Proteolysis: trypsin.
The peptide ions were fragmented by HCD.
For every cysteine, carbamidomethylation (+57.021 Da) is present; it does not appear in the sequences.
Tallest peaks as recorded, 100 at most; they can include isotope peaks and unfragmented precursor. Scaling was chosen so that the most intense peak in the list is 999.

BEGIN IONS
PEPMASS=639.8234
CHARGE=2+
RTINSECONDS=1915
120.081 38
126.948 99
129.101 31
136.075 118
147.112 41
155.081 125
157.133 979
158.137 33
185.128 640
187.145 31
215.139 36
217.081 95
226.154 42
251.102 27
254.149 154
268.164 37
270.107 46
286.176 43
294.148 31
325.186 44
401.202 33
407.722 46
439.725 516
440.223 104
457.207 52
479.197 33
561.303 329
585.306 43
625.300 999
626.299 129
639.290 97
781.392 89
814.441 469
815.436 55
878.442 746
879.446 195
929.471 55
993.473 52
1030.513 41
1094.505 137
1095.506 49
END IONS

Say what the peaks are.
147.112,y1
294.148,y2
457.207,y3
625.300,y5
781.392,y7
878.442,y8
439.725,y8 2+
993.473,y9
185.128,b2
286.176,b3
401.202,b4
129.101,y1-H2O
561.303,y5-CH4SO
814.441,y8-CH4SO
929.471,y9-CH4SO
1030.513,y10-CH4SO
268.164,b3-H2O
157.133,a2
155.081,int(PG)
187.145,int(IT-CO)
215.139,int(IT)
217.081,int(TD)
254.149,int(PGV)
270.107,int(DPG)
325.186,int(GVPA)
479.197,int(PAYM(ox))
585.306,int(PGVPAY)
136.075,imm Y
158.137,a2 isotope
440.223,y8 2+ isotope
626.299,y5 isotope
879.446,y8 isotope

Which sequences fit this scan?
{"AITDPGVPAYM(ox)K": "high"}

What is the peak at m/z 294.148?
The peak at m/z 294.148 is y2: the last 2 residues (MK), charge 1+.